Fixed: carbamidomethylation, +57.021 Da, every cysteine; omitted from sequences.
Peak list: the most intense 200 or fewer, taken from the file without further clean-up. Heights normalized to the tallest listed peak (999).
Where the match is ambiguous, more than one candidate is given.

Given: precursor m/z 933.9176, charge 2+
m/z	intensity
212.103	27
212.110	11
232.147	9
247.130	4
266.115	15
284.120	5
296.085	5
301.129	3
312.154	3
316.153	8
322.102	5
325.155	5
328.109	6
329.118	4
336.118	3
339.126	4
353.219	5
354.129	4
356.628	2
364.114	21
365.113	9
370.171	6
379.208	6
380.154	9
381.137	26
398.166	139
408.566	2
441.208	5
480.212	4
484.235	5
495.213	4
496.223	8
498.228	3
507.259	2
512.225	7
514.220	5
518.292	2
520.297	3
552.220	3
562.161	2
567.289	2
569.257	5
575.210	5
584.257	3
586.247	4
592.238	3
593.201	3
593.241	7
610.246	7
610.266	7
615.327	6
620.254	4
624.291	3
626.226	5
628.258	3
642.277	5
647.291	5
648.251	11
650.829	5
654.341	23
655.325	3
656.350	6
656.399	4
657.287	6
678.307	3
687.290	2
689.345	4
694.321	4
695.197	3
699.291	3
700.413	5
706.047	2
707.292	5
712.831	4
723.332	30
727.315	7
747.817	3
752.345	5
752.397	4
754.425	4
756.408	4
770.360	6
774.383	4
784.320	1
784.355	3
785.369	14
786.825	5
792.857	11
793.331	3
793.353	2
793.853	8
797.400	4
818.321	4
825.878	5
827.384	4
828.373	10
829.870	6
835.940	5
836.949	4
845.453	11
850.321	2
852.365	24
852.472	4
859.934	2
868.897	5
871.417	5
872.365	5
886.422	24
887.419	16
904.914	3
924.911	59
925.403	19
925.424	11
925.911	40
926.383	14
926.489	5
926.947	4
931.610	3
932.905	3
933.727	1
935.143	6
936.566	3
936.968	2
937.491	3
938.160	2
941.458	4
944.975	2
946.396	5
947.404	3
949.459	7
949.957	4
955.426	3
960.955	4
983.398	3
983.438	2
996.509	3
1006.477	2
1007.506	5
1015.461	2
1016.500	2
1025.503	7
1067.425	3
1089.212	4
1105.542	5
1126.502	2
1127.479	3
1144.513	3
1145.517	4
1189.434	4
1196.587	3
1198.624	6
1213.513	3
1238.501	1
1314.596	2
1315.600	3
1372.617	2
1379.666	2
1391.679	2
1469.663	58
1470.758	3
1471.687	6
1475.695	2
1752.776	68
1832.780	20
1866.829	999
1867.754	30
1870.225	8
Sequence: NPADPDLEETMFQFGR, 99%
Calculated monoisotopic mass: 1865.8254 Da; Precursor mass error: -2.6 ppm; Bonds covered: 13 of 15; From protein: Glycosyl hydrolase (Amuc_1120, B2UR61); Position in protein: 335-350; Taxon: Akkermansia muciniphila
Fragment matches: b2 at 212.10, b3-NH3 at 266.12, a4 at 370.17, y3 at 379.21, b4-H2O at 380.15, b4-NH3 at 381.14, b4 at 398.17, b5 at 495.21, y4 at 507.26, int PDLEE at 584.26, b6-H2O at 592.24, b6 at 610.25, y5 at 654.34, y11-NH3^2+ at 678.31, b7 at 723.33, y6 at 785.37, y13^2+ at 792.86, y13^2+ isotope at 793.35, y14^2+ at 828.37, b8 at 852.37, y7 at 886.42, y7 isotope at 887.42, precursor-H2O^2+ at 924.91, y8 at 1015.46, y9-H2O at 1126.50, y9-NH3 at 1127.48, y9 at 1144.51, y9 isotope at 1145.52, b11 at 1213.51, y11 at 1372.62, y12 at 1469.66, y15 at 1752.78, precursor at 1866.83

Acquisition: The specimen is from Akkermansia muciniphila ATCC BAA-835. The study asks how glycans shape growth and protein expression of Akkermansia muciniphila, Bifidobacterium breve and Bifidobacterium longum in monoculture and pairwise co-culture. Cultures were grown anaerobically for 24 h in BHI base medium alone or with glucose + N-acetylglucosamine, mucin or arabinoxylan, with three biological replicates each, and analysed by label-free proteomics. Sample details: strain: ATCC BAA-835; treatment: monoculture; medium: BHI base medium; material: cell pellet; time: 24 h. Protein cleavage by trypsin. Spectrometer: timsTOF Pro.